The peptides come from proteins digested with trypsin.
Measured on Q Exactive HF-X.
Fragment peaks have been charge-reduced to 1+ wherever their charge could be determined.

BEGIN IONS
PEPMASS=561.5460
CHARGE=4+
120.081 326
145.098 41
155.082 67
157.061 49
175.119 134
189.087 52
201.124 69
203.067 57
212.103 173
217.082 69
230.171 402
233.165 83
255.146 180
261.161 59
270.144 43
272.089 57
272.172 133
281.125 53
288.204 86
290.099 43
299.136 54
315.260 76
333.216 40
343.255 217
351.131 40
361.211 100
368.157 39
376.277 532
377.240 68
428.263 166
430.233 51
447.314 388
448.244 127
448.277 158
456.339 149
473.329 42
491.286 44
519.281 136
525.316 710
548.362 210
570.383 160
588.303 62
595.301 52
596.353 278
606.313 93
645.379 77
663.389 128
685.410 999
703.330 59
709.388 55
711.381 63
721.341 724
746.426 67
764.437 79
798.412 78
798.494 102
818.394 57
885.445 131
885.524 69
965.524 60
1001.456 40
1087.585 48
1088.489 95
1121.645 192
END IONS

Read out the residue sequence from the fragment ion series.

Precursor m/z 561.5460, charge 4+, neutral mass 2242.155 Da.

Beginning at water plus a proton (19.018), read the y ions from the C-terminus:
y1 376.277: +357.259 = K(+229.16)
y2 447.314: +71.037 = A
y3 548.362: +101.048 = T
y4 663.389: +115.027 = D
y5 764.437: +101.048 = T
From: last y ion; to: whole peptide (MH+); difference: 1478.73 = an open gap

b ions in order from the N-terminus, measured from a proton (1.007):
b1 361.211: +360.204 = M with the terminal +229.16
b2 448.244: +87.033 = S
b3 519.281: +71.037 = A
b4 606.313: +87.032 = S
b5 721.341: +115.028 = D
b6 818.394: +97.053 = P

Given the precursor mass, the b ion at 818.394 and the y ion at 764.437 break bonds that are 661.34 apart: an open gap

The steps fix [+229.1629]-MSASDP[661.34]TDTAK[+229.1629], where a mass stands for residues that they leave open.

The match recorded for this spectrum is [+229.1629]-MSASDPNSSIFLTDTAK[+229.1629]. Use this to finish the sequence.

661.34 Da is NSSIFL, whose residues add up to 661.344.
Peptide mass: 2242.156 Da (calculated).

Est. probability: 99%
Peak annotations: 376.277 is y1, 447.314 is y2, 548.362 is y3, 663.389 is y4, 764.437 is y5, 361.211 is b1, 448.244 is b2, 519.281 is b3, 606.313 is b4, 721.341 is b5, 818.394 is b6, 645.379 is y4-H2O, 746.426 is y5-H2O, 430.233 is b2-H2O, 588.303 is b4-H2O, 703.330 is b5-H2O, 1001.456 is b8-H2O, 1088.489 is b9-H2O, 333.216 is a1, 491.286 is a3, 281.125 is PNS-H2O internal, 299.136 is PNS internal, 120.081 is immonium F, 230.171 is tag ion